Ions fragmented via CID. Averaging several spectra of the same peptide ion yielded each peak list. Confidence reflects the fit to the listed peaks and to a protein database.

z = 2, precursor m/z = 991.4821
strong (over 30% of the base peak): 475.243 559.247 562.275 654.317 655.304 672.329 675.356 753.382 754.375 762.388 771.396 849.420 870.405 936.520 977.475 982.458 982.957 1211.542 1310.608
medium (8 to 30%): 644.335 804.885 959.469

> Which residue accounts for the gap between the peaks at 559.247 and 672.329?
Spacing 113.082 -> leucine or isoleucine (L/I), residue mass 113.084.

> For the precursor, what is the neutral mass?
1980.950 Da, calculated as (m/z − 1.00728) × 2.

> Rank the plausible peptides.
1) ELMANLVSM(ox)QSSLSDVNK - 99%

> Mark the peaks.
- y4, 475.243
- b5, 559.247
- y5, 562.275
- a6, 644.335
- b6-H2O, 654.317
- b6-NH3, 655.304
- b6, 672.329
- y6, 675.356
- b7-H2O, 753.382
- b7-NH3, 754.375
- y7, 762.388
- b7, 771.396
- y15++, 804.885
- y8, 849.420
- y16++, 870.405
- y9-H2O, 959.469
- y9, 977.475
- precursor-H2O++, 982.458
- precursor-NH3++, 982.957
- y11, 1211.542
- y12, 1310.608

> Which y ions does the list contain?
y4, y5, y6, y7, y8, y9, y11, y12, y15 and y16.

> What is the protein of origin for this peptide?
Phosphoglucomutase, cytoplasmic 1 (P93804), residues 460 to 477 (other genes whose proteins hold it: 1).

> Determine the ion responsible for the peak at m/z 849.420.
m/z 849.420 represents y8, namely the last 8 residues (SSLSDVNK), charge 1+.